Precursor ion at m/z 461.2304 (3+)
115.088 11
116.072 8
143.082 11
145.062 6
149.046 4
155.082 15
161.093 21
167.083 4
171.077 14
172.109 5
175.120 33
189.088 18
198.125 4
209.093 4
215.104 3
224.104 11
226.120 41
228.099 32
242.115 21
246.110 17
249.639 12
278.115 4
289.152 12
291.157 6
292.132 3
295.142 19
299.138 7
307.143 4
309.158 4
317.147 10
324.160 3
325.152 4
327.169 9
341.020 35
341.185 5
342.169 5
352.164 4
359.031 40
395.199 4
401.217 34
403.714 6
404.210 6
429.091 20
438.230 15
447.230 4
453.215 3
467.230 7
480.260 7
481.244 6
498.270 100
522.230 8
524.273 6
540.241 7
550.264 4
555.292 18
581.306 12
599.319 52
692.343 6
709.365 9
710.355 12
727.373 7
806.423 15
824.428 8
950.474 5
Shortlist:
  TSGAPGSPQTPPER: very strong, 99%
Modifications: none
Chemical formula: C57H92N18O22
Calculated mass: 1380.6634 Da
Explained intensity: 70%
Species: Homo sapiens
Stretches of unproven order: T1-S2, P5-S7, P12-E13
Ions assigned: 498.270 y4; 599.319 y5; 226.120 int. PQ; 401.217 y3; 175.120 y1; 228.099 b3-H2O; 242.115 int. PGS; 161.093 a2; 189.088 b2; 246.110 b3; 806.423 y7-H2O; 155.082 int. PG; 171.077 b2-H2O; 581.306 y5-H2O; 710.355 y6-NH3; 289.152 a4; 249.639 y4 2+; 224.104 int. PGS-H2O; 317.147 b4; 327.169 int. PQT; 709.365 y6-H2O; 824.428 y7; 467.230 int. PGSPQ; 299.138 b4-H2O; 540.241 b7-H2O; 727.373 y6; 480.260 y4-H2O; 145.062 int. SG; 524.273 y10-H2O 2+; 481.244 y4-NH3; 291.157 y5-H2O 2+; 404.210 y7-NH3 2+; 403.714 y7-H2O 2+; 950.474 y9-H2O; 198.125 int. PQ-CO; 309.158 int. PQT-H2O; 447.230 y8-H2O 2+; 453.215 b6-H2O

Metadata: The specimen is from Homo sapiens. enzyme=trypsin. Dissociation method: HCD.